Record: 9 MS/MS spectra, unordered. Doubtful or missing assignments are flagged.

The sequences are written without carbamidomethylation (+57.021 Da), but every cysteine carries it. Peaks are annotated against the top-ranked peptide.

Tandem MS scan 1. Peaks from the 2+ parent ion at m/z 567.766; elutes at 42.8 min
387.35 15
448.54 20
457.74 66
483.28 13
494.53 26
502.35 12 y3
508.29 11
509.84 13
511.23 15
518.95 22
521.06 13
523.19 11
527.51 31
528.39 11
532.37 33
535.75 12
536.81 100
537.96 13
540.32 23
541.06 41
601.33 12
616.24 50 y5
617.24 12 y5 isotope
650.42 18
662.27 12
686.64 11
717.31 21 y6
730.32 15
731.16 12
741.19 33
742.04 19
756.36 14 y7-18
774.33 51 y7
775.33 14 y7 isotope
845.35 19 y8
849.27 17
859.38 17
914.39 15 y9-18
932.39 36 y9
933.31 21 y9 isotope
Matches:
1. TTSAGTGGMWR[Label:13C(6)15N(4)], near certain

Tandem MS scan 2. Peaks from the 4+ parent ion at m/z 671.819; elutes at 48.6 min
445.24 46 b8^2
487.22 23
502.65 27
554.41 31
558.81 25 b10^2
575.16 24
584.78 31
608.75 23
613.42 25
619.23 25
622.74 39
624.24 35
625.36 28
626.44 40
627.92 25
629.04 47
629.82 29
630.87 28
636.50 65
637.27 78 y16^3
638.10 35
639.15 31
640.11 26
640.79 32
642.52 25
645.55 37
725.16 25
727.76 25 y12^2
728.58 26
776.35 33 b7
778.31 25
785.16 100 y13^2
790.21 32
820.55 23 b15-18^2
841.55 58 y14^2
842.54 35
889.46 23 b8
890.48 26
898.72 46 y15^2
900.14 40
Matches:
1. HHNQSTAINLNNPESQSM[Oxidation]HLETR[Label:13C(6)15N(4)], likely

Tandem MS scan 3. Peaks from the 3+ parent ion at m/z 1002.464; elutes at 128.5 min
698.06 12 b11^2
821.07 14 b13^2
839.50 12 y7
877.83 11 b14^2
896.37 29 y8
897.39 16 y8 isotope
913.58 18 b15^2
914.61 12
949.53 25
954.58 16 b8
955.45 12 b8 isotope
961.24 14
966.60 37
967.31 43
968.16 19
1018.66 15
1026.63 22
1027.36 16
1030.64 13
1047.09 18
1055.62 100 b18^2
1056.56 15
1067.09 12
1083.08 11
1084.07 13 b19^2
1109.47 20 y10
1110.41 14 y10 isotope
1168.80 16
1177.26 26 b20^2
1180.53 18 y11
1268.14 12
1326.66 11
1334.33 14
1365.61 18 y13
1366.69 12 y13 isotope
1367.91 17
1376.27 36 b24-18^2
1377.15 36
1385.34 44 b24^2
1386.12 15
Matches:
1. ISPDR[Label:13C(6)15N(4)]VYINYYDMNAANVGWNNSTFA, very likely

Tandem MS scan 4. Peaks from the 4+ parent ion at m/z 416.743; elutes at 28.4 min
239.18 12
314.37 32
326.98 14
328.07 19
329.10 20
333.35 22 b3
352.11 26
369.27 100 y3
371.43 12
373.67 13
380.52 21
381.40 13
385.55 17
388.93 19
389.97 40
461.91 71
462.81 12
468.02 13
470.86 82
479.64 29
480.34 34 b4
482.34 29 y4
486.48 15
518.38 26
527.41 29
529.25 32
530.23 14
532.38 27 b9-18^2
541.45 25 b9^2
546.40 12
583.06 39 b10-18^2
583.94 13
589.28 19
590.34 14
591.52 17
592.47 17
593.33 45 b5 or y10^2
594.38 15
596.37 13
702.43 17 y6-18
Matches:
1. R[Label:13C(6)]AVM[Oxidation]LLHTHTITSR[Label:13C(6)], near certain

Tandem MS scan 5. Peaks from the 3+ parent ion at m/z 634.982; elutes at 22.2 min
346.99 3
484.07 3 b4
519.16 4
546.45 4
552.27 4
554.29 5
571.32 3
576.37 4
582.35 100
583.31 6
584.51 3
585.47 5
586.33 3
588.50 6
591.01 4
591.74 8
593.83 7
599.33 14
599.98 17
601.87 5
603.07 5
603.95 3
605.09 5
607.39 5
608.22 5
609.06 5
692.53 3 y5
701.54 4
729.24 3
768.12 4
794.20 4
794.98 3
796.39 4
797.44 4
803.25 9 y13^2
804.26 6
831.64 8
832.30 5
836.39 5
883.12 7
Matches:
1. HCADHFLNSEHK[Label:2H(4)]EIR[Label:13C(6)], long shot

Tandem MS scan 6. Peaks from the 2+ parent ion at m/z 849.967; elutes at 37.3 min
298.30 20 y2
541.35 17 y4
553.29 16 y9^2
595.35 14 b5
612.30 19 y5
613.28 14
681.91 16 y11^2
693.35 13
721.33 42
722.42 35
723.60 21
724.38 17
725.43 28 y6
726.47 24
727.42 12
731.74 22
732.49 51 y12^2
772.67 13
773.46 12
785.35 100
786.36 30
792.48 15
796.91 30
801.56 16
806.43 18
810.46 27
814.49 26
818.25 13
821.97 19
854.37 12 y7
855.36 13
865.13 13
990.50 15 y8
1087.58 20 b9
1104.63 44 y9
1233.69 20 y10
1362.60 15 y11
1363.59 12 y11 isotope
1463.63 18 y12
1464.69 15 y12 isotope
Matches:
1. K[Label:13C(6)15N(2)]VTEENK[Label:13C(6)15N(2)]ELANELR[Label:13C(6)15N(4)], near certain

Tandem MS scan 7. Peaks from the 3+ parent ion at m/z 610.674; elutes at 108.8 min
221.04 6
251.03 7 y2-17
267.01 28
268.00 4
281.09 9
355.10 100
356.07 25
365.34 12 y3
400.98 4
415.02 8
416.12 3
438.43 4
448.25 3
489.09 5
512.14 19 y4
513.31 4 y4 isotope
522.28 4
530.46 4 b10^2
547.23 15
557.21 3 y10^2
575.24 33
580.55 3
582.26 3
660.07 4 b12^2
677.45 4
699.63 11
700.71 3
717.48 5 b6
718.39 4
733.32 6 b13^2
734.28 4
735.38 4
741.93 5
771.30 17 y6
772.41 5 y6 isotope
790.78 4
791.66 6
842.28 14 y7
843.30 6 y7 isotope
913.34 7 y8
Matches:
1. IK[Label:2H(4)]NPFLSLAACVM[Oxidation]PSR[Label:13C(6)], near certain

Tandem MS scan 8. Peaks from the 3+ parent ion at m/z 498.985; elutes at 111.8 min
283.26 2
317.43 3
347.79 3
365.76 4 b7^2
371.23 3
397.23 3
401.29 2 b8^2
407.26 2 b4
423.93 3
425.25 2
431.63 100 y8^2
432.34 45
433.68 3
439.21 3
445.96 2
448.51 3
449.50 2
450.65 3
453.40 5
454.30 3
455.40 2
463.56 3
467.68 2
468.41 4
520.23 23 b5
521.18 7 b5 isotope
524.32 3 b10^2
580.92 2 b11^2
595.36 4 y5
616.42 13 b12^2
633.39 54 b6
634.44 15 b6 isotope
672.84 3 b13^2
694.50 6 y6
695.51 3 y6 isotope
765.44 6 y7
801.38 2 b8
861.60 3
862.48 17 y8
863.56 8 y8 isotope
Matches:
1. HLGVILPAVM[Oxidation]LALK[Label:2H(4)], near certain

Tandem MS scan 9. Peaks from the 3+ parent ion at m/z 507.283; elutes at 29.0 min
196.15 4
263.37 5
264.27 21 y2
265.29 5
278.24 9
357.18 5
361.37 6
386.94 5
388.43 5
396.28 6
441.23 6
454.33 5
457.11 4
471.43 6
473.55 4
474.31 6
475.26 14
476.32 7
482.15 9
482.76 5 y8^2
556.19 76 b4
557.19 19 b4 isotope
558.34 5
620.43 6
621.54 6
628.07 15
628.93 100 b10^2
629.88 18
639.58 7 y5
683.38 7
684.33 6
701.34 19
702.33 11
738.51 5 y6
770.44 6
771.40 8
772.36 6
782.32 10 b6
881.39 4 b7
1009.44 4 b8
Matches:
1. R[Label:13C(6)]YDDPEVQK[Label:2H(4)]DIK[Label:2H(4)], near certain

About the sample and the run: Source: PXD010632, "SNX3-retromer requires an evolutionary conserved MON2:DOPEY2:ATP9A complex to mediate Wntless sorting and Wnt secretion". Organism of origin: Homo sapiens. Sample details: strain: RPE-1; material: cell lysate; extract: GFP nanotrap immunoprecipitation; silac channels: GFP (light), GFP-SNX3 (medium), GFP-SNX12 (heavy). Digestion protease: trypsin. Note that the data were acquired on LTQ Orbitrap Velos with CID fragmentation. MS2 resolution: low (0.5 m/z tolerance).